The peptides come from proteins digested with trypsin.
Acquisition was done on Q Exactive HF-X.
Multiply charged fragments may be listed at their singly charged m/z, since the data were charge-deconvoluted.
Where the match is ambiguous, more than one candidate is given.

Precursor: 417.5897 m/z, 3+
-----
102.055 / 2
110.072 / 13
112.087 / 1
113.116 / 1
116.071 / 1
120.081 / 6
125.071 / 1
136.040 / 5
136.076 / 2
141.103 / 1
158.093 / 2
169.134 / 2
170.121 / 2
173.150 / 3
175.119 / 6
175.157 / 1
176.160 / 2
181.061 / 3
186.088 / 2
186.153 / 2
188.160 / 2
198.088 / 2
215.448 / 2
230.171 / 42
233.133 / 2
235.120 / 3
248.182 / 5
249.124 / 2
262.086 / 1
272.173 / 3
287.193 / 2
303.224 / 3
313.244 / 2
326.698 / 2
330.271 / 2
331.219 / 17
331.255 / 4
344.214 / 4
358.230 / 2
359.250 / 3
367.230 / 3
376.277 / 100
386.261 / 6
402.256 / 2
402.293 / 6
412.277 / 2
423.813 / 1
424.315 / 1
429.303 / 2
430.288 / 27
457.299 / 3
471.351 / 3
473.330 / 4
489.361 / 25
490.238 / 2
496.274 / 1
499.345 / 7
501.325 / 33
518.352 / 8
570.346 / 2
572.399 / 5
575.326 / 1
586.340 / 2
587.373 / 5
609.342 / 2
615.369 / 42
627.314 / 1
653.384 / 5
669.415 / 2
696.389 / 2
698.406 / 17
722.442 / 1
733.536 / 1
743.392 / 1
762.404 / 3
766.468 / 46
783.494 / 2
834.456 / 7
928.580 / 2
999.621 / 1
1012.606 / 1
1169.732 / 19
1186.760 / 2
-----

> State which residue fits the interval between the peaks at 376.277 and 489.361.
The spacing comes out at 113.084. That corresponds to leucine or isoleucine (L/I), residue mass 113.084.

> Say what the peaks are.
y1 +K[+229.1629] at 376.277, y2 +I at 489.361, b1 +[+229.1629]-T at 331.219, b2 +V at 430.288, b3 +A at 501.325, b4 +N at 615.369, b5 +M[+15.9949] at 762.404, y1-NH3 at 359.250, y2-H2O at 471.351, y3-CH4SO at 572.399, b2-H2O at 412.277, b5-CH4SO at 698.406, a1 at 303.224, a2 at 402.293, a3 at 473.330, a4 at 587.373, int(AN-CO) at 158.093, int(AN) at 186.088, int(NM[+15.9949]) at 262.086, tag ion at 230.171

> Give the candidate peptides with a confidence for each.
1. [+229.1629]-TVANM[+15.9949]IK[+229.1629], confident, 99%

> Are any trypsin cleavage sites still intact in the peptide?
Count: 0.

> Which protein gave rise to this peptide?
S-phase kinase-associated protein 1 (SKP1, P63208), residues 122 to 128.

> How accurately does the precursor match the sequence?
The error is +0.2 ppm relative to the theoretical m/z of 417.5896.

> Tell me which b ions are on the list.
b1, b2, b3, b4 and b5.